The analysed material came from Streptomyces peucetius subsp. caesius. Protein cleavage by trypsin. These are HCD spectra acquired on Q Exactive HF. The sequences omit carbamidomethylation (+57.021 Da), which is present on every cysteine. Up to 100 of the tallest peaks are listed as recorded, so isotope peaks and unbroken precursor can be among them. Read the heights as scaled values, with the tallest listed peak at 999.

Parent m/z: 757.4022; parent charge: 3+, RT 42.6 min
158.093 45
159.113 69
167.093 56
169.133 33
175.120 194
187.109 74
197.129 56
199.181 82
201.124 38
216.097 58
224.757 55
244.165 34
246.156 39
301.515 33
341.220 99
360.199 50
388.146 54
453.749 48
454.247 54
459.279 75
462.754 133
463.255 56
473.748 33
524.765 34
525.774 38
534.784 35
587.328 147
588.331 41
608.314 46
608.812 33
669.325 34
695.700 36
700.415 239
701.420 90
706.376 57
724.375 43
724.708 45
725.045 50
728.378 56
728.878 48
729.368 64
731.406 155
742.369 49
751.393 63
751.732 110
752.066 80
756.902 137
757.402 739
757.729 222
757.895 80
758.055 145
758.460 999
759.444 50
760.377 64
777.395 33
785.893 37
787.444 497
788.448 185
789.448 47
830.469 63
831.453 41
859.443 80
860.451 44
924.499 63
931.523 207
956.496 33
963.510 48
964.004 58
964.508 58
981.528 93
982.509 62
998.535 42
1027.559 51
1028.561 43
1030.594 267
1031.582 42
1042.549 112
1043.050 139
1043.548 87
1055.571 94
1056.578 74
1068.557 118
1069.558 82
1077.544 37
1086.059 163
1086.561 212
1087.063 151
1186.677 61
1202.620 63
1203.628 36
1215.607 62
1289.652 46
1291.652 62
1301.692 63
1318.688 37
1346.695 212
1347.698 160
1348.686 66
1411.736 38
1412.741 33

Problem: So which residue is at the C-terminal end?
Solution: R, arginine.

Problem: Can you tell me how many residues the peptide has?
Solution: Its length is 21 residues.

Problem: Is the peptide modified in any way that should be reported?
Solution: No modifications to list.

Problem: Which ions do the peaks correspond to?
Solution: parent^3 at 757.40, y7 at 787.44, y6 at 700.42, b13 at 1346.70, y20^2 13C at 1086.56, y1 at 175.12, y7 13C at 788.45, y20^2 at 1086.06, b13 13C at 1347.70, y20^2 13C2 at 1087.06, y5 at 587.33, y19^2 13C at 1043.05, y8^2 at 462.75, y10 at 1068.56, y19^2 at 1042.55, parent-NH3^3 at 751.73, int(LQV) at 341.22, b10 at 1055.57, y9 at 981.53, y6 13C at 701.42, y19^2 13C2 at 1043.55, y10 13C at 1069.56, parent-NH3^3 13C at 752.07, b8 at 859.44, b10 13C at 1056.58, b2 at 187.11, a2 at 159.11, b7 at 760.38, y8 at 924.50, parent-H2O^3 at 751.39, b11 at 1202.62, y11 at 1215.61, y17^2 13C2 at 964.51, y17^2 13C at 964.00, y13^2 at 706.38, y8^2 13C at 463.26, int(VP) at 197.13, y8-NH3^2 at 454.25, y3 at 360.20, y20^3 13C2 at 725.05, b14^2 at 742.37, y17^2 at 963.51, y8-H2O^2 at 453.75, y7 13C2 at 789.45, b12 at 1289.65, y11^2 at 608.31, y20^3 13C at 724.71, y1-NH3 at 158.09, b8 13C at 860.45, y20^3 at 724.38, y5 13C at 588.33, a8 at 831.45, y2 at 246.16, y13 at 1411.74, int(SL) at 201.12, y10-H2O^2 at 525.77, b15^2 at 785.89, y20-NH3^2 at 1077.54, a13 at 1318.69, b11 13C at 1203.63, y10^2 at 534.78, y13 13C at 1412.74, b9 at 956.50, b15-NH3^2 at 777.40, int(VP-CO) at 169.13, y11^2 13C at 608.81

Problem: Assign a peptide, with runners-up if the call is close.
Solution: VSGTCVRVPVFSGHSLQVNAR
P(correct): 99%